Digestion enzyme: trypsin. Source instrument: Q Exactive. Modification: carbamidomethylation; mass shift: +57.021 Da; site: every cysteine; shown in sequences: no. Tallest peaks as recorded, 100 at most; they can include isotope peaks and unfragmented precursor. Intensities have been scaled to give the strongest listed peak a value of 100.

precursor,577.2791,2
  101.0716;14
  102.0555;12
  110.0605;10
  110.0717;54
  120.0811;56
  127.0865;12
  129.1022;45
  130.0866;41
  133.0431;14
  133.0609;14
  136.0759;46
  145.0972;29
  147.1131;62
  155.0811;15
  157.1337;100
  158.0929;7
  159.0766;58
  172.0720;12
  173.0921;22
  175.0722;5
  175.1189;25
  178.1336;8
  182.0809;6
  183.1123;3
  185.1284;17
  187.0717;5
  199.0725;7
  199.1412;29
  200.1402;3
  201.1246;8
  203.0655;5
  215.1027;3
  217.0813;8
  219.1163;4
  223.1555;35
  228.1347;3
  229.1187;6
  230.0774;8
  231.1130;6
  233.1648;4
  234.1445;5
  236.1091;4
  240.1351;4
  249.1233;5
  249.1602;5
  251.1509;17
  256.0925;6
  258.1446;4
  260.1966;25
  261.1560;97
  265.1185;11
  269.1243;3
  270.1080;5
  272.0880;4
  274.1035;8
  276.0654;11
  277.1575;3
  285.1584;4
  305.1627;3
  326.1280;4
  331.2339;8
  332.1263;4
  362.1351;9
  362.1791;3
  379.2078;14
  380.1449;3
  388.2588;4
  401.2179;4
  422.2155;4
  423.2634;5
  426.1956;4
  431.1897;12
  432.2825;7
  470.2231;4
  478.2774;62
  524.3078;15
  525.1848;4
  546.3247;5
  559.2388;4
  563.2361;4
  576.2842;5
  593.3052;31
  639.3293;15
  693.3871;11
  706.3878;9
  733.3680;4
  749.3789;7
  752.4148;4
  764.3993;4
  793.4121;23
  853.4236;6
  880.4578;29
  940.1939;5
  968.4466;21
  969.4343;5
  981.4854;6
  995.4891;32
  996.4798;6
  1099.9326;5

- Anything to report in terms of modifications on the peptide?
  Nope.

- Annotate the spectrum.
  120.0811	imm(F)
158.0929	y1-NH3
159.0766	b2
175.1189	y1
256.0925	b3-H2O
274.1035	b3
305.1627	y2-NH3
362.1791	y3-NH3
379.2078	y3
478.2774	y4
593.3052	y5
706.3878	y6
880.4578	y8
995.4891	y9

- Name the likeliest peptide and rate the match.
  * SADSSLDVGFR - 0.99

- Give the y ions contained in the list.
  y1, y3, y4, y5, y6, y8 and y9.

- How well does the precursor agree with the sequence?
  Calculated m/z: 577.2778; error: +2.2 ppm.

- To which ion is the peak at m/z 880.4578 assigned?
  m/z 880.4578, ion y8, the last 8 residues (SSLDVGFR), charge 1+.